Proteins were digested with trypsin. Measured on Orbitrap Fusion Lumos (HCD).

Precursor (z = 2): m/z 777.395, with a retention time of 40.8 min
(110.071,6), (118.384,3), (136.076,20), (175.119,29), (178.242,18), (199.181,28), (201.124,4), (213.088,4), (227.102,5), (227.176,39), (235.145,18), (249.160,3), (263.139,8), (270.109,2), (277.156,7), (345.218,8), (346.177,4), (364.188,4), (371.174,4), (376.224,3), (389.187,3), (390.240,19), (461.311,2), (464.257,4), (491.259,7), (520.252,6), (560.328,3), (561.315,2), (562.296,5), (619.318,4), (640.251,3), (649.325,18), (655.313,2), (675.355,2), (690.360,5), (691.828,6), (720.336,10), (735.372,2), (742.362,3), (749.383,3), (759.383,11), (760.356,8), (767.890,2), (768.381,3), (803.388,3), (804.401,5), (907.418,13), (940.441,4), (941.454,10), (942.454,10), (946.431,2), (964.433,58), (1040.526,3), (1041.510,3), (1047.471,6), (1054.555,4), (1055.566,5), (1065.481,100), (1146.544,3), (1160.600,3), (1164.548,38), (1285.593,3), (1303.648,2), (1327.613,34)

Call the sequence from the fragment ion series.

Precursor m/z 777.395 at 2+ works out to 1552.775 Da neutral mass.

y fragments, read from the C-terminus, starting with one water and one proton (19.018):
y1 175.119: +156.101 = R
y 491.259: +316.140 = a mass that would fit C(+57.02) + R
y 562.296: +71.037 = A
y 649.325: +87.029 = S
y 907.418: +258.093 = perhaps E + E
y 964.433: +57.015 = G
y 1065.481: +101.048 = T
y 1164.548: +99.067 = V
y 1327.613: +163.065 = Y
From the last y ion to the whole peptide (MH+): 226.17 = perhaps L/I + L/I

b ladder as read from the N-terminus, with a proton (1.007) as the base:
b2 227.176: +226.169 = perhaps L/I + L/I
b3 390.240: +163.064 = Y

Combined: <226.169>YVTG<258.093>SA<316.140>R. These steps give only the mass of each gap.

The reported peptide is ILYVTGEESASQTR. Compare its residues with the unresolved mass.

IL weighs 226.168, for the gap of 226.169.
EE weighs 258.085, for the gap of 258.093.
SQT weighs 316.138, for the gap of 316.140.
The whole peptide comes to 1552.773 Da, against 1552.775 measured.

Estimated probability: 0.99
Peak assignments: 136.076 imm. Y, 175.119 y1+, 199.181 a2+, 201.124 int(VT), 227.176 b2+, 235.145 int(YV-CO), 249.160 int(LY-CO), 263.139 int(YV), 277.156 int(LY), 346.177 int(YVT-H2O), 364.188 int(YVT), 376.224 int(LYV), 390.240 b3+, 491.259 y4+, 562.296 y5+, 649.325 y6+, 760.356 y7-H2O+, 907.418 y8+, 946.431 y9-H2O+, 964.433 y9+, 1047.471 y10-H2O+, 1065.481 y10+, 1146.544 y11-H2O+, 1164.548 y11+, 1327.613 y12+